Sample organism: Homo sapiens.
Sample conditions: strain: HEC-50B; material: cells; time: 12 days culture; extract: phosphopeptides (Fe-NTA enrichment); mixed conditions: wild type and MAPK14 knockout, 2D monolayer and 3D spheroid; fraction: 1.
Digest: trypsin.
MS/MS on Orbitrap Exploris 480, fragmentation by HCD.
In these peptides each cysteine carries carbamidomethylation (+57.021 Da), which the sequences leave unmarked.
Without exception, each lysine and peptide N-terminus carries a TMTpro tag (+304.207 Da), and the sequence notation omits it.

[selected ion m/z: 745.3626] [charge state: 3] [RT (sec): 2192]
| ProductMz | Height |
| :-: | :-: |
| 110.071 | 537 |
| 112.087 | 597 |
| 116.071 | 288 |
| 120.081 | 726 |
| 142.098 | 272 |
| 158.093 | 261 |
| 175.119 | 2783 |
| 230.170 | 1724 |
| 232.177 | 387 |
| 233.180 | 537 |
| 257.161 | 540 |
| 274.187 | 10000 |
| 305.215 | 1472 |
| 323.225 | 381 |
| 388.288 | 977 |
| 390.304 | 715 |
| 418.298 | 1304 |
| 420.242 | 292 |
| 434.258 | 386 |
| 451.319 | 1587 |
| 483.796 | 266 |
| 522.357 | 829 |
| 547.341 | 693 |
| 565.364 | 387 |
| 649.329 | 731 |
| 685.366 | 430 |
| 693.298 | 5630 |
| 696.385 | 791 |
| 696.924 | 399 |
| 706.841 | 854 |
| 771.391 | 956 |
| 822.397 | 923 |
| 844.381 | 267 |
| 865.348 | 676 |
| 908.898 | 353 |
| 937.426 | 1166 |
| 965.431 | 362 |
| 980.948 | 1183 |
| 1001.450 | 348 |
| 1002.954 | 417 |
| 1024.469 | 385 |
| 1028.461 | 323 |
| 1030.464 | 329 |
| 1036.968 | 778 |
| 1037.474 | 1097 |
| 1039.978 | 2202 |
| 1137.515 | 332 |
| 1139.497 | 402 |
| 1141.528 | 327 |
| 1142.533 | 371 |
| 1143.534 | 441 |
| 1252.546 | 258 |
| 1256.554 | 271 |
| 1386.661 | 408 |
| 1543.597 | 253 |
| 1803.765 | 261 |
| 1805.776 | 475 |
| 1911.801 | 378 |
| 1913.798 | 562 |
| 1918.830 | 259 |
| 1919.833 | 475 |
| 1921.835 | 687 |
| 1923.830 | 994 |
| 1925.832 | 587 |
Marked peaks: y1 +R = 175.119 | y2 +V = 274.187 | y6 = 693.298 | y8 +GD = 865.348 | y9^2+ +K = 649.329 | y10^2+ +D = 706.841 | y13^2+ +ECD = 908.898 | b1 +I = 418.298 | b2 +E = 547.341 | b4 +CD = 822.397 | b5 +D = 937.426 | b6^2+ +K = 685.366 | b8^2+ +GD = 771.391 | b12^2+ = 980.948 | y1-NH3 = 158.093 | y2-NH3 = 257.161 | a1 = 390.304 | imm R-NH3 = 112.087 | cleaved tag = 305.215
Candidate sequences: {"IECDDKGDGSCDVR": 0.99}
Calculated mass: 2233.0600 Da; Bond coverage: 8 of 13; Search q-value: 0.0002; Precursor neutral mass: 2233.066 Da